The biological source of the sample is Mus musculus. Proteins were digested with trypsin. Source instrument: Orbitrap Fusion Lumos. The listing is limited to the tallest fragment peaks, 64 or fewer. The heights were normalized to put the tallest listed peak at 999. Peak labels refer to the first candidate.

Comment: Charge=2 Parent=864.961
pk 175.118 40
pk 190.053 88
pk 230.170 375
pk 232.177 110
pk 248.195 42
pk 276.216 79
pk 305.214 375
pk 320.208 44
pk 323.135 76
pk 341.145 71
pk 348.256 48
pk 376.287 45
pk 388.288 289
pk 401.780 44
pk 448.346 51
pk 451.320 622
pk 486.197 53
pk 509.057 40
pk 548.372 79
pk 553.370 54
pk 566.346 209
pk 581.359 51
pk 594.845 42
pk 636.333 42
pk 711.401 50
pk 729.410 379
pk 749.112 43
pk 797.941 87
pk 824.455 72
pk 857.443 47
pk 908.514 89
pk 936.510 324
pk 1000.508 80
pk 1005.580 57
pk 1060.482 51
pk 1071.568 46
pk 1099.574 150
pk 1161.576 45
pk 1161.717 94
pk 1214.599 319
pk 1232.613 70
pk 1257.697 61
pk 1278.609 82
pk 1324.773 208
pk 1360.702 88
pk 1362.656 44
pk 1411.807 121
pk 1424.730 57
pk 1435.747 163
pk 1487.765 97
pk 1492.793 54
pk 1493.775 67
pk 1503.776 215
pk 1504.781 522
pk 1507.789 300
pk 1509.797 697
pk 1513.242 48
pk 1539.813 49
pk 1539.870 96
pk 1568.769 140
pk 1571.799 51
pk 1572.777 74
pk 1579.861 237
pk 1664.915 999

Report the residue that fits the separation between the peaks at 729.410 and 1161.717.
The peaks are 432.307 apart, matching lysine (K) with a TMTpro tag with residue mass 432.302.

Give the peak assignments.
y1 451.320, y3 729.410, intact tag 305.214, b5-CH4SO 936.510, b7-CH4SO 1214.599, y2 566.346, y5 1324.773, b6-CH4SO 1099.574, y6 1411.807, y7 1539.870, y4 1161.717, b1 190.053, b7 1278.609, b5 1000.508, b3-CH4SO 341.145, y4^2+ 581.359, y3-H2O 711.401

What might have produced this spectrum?
(ac)-M(ox)QSYK(tmtpro)YDK(tmtpro) (prob. 0.99)

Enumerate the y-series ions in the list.
y1, y2, y3, y4, y5, y6 and y7.

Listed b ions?
b1, b5 and b7.

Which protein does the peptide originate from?
Phospholipid phosphatase 3 (Plpp3, Q99JY8), residues 1 to 8.